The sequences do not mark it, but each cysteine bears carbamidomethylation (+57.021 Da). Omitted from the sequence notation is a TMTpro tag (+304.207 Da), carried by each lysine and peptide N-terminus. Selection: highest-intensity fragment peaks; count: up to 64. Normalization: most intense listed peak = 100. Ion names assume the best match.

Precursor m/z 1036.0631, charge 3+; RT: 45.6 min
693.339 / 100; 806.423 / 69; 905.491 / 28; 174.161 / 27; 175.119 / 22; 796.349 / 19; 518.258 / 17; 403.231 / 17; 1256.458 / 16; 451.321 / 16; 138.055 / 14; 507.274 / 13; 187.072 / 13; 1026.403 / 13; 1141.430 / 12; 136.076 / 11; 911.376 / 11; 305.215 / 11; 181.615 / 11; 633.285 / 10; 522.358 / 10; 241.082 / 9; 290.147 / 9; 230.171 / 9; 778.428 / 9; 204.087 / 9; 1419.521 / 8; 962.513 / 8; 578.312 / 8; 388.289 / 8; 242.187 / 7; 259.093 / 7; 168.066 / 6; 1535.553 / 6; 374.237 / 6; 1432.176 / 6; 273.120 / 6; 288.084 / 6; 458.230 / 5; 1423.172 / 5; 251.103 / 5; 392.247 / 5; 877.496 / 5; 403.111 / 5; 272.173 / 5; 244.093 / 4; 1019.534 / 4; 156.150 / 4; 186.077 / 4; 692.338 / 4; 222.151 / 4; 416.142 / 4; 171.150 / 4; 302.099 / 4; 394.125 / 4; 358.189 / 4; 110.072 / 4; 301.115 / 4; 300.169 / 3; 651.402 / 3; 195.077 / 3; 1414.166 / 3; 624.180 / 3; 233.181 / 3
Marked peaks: 175.119 y1, 290.147 y2, 403.231 y3, 518.258 y4, 633.285 y5, 796.349 y6, 911.376 y7, 1026.403 y8, 1141.430 y9, 1256.458 y10, 392.247 b1, 507.274 b2, 578.312 b3, 693.339 b4, 806.423 b5, 905.491 b6, 962.513 b7, 1019.534 b8, 273.120 y2-NH3, 778.428 a5, 877.496 a6, 187.072 int DA, 244.093 int GGE, 288.084 int DGD, 301.115 int GGGE, 302.099 int DAD, 394.125 int DDY, 403.111 int DGDD, 136.076 immonium Y, 305.215 intact tag
What it could be:
1. SDADLVGGGEDGDDY(+79.97)DDDDYDDIDR 0.99
Modifications: phosphorylation on Y15 | Chemical formula: C116[13C]7H178N29[15N]2O61P | Monoisotopic mass: 3105.1693 Da | Protein's organism: Mus musculus | Order taken from the database: G9-Y15

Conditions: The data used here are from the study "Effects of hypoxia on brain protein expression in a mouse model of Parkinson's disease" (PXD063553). The biological source of the sample is Mus musculus. Experimental condition: strain: C57BL/6J; material: substantia nigra; extract: phosphopeptide enrichment (Fe-NTA); method: TMTpro multiplex, Orbitrap LC-MS/MS; mixed conditions: alpha-synuclein monomer or preformed fibril injection, normoxia (21% oxygen) or hypoxia (11% oxygen). Protease: trypsin. These are HCD spectra.